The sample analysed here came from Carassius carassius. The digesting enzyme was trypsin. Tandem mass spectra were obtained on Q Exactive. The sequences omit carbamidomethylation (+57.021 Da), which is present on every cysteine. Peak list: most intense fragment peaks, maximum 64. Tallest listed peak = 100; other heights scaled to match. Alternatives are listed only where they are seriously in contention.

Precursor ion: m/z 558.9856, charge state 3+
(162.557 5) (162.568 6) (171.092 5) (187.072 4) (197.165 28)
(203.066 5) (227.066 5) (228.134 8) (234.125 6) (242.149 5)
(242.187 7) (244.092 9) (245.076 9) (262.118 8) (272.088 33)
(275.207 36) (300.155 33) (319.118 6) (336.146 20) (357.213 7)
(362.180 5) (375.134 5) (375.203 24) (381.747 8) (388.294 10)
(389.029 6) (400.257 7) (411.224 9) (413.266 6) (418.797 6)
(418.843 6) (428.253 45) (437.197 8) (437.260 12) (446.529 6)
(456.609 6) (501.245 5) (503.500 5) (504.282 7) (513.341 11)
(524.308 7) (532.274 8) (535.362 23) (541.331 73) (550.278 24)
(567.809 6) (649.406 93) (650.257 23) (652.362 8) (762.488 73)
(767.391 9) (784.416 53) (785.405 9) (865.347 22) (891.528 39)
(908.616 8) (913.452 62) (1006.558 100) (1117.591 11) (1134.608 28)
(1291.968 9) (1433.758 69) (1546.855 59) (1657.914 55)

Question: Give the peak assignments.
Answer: y2 = 275.207; y3 = 388.294; y4 = 535.362; y5 = 649.406; y6 = 762.488; y6++ = 381.747; y7 = 891.528; y8 = 1006.558; y9 = 1134.608; y9++ = 567.809; y12 = 1433.758; y13 = 1546.855; b2 = 242.187; b3 = 357.213; b4 = 428.253; b5 = 541.331; b7 = 784.416; b8 = 913.452; y7-H2O++ = 437.260; y9-NH3 = 1117.591; b4-NH3 = 411.224; b5-NH3 = 524.308; b6-NH3 = 652.362; b7-NH3 = 767.391; a4 = 400.257; a5 = 513.341; int(DA) = 187.072; int(DE-H2O) = 227.066; int(IN) = 228.134; int(NF-CO) = 234.125; int(LQ) = 242.149; int(QD) = 244.092; int(DE) = 245.076; int(NF) = 262.118; int(IDA) = 300.155; int(INF) = 375.203

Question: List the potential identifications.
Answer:
1. KIDALQDEINFLKK (firm, 99%)

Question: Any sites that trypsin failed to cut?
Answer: 2, C-terminal to K1 and K13.